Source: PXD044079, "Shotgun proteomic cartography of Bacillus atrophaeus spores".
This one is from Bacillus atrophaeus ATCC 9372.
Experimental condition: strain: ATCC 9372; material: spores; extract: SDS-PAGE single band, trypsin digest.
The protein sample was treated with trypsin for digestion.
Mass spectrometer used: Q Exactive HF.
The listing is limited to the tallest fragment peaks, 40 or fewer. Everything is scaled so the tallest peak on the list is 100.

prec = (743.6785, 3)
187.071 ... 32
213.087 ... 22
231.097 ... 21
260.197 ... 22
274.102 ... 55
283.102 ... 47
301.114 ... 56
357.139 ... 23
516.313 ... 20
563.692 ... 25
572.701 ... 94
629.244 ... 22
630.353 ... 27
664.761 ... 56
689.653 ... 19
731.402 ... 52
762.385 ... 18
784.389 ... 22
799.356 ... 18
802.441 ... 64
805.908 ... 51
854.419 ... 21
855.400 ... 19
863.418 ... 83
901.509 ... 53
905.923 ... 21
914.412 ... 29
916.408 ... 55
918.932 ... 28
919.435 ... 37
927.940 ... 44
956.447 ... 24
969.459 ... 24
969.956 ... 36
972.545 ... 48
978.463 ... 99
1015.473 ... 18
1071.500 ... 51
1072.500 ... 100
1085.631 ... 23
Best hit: SGETEDSTIADIAVATNAGQIK, carrying a calcium ion in place of two protons (+37.947 Da) at an undetermined site
Chance of being right: 90%
Source protein: Enolase (eno, A0ABN3ZFQ3) | Position in protein: 369-390
Peak labels: y(19)²⁺ at 978.463 | y(17)²⁺ at 863.418 | y(8) at 802.441 | b(3) at 274.102 | y(9) at 901.509 | y(7) at 731.402 | y(21)²⁺ at 1071.500 | y(16)²⁺ at 805.908 | y(10) at 972.545 | y(18)²⁺ at 927.940 | y(18)-H2O²⁺ M+1 at 919.435 | y(19)-NH3²⁺ at 969.956 | int(GE) at 187.071 | y(18)-H2O²⁺ at 918.932 | y(6) at 630.353 | y(19)-H2O²⁺ at 969.459 | y(11) at 1085.631 | b(4)-H2O at 357.139 | y(2) at 260.197 | int(ET-H2O) at 213.087 | y(17)-H2O²⁺ at 854.419 | int(ET) at 231.097 | y(5) at 516.313 | y(15)²⁺ at 762.385